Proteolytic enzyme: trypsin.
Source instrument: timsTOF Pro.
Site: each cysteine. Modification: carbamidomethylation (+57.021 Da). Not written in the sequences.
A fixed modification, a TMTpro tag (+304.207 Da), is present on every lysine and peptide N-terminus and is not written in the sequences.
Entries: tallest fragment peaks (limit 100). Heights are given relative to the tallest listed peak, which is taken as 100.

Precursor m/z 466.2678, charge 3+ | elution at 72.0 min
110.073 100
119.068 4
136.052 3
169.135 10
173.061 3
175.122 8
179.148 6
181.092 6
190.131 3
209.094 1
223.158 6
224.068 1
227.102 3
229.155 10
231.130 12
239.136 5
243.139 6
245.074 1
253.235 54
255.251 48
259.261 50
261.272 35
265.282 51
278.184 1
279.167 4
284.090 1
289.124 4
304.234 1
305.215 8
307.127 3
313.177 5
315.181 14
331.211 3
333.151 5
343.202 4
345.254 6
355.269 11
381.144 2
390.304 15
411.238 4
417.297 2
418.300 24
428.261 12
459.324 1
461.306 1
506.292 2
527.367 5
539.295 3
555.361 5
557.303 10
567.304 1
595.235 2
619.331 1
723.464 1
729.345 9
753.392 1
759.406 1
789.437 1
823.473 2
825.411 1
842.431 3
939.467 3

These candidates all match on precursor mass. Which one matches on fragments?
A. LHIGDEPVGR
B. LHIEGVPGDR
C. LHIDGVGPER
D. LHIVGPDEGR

LHIGDEPVGR, option A. The counts of b and y ions that match are 9 for A, 6 for B, 7 for C and 7 for D.

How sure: very high, 99%
Annotation:
H immonium 110.073
y1+ 175.122
b2++ 278.184
tag ion 305.215
y3+ 331.211
a1+ 390.304
y4-NH3+ 411.238
b1+ 418.300
y4+ 428.261
a2+ 527.367
y5-H2O+ 539.295
b2+ 555.361
y5+ 557.303
y7+ 729.345
y8-NH3+ 825.411
y8+ 842.431